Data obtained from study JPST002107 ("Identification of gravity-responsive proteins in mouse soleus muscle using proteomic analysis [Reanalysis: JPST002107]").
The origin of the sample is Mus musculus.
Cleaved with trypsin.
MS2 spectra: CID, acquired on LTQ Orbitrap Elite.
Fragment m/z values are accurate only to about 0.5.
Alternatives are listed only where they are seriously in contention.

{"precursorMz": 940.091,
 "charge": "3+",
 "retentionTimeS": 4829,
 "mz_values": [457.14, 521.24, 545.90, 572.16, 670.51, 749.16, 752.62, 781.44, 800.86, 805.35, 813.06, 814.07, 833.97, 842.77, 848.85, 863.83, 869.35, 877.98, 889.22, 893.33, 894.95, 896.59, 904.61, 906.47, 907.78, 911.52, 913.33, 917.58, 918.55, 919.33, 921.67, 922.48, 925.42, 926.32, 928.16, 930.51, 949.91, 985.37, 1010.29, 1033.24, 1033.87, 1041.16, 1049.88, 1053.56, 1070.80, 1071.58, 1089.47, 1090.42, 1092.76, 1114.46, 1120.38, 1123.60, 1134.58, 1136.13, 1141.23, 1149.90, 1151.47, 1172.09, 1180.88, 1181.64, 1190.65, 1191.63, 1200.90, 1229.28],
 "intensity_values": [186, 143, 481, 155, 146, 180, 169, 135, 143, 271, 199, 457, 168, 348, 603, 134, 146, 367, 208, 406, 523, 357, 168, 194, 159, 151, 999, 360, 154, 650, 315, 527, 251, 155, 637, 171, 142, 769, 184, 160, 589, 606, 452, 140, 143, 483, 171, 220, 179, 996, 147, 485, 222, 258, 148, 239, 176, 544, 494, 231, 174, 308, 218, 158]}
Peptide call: (cam)-EEEFQEAIGKTYESLTETEGPDMK
Match confidence: less likely
Fragment matches: [(1120.38, "y10"), (800.86, "y14^2"), (893.33, "y16^2"), (949.91, "y17^2"), (985.37, "y18^2"), (1049.88, "y19^2"), (1114.46, "y20^2"), (1090.42, "b9"), (906.47, "y8 or b15^2")]